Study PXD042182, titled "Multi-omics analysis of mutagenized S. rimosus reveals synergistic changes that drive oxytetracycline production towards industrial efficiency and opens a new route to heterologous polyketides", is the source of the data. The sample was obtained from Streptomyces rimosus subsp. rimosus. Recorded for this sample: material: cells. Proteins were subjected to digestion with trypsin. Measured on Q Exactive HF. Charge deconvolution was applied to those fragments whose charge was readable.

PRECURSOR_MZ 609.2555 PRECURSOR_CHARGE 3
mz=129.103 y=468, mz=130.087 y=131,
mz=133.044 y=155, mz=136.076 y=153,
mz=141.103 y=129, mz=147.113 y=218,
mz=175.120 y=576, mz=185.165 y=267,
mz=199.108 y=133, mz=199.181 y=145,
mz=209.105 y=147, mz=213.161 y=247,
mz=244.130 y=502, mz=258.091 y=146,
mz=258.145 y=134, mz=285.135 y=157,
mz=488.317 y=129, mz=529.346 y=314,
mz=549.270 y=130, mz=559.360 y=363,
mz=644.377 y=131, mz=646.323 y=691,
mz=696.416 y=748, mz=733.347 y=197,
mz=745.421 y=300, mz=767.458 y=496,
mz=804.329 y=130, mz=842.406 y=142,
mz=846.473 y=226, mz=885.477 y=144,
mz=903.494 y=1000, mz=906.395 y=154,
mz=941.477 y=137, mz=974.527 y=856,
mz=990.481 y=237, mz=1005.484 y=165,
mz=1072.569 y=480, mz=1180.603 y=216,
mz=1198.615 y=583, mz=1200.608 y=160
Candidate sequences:
#1 FQEHFDEC(cam)SPC(cam)LEK: 0.90
Formula: C78H112N20O27S2; Calculated monoisotopic mass: 1824.7447 Da; Precursor error: -0.0 ppm; Explained intensity: 19%; Backbone bonds with an ion: 5 of 13; Source protein: Anti-sigma factor RsrA (rsrA, A0ABY3Z3U6); Organism: Streptomyces rimosus; Observed mass: 1824.745 Da; Order taken from the database: F1-D6, E7-C8, C11-E13
Ion assignments: 646.323 -> y5 | 129.103 -> y1-H2O | 147.113 -> y1 | 733.347 -> y6 | 133.044 -> Imm-C(cam) | 258.145 -> y2-H2O | 130.087 -> y1-NH3 | 549.270 -> y4 | 804.329 -> b6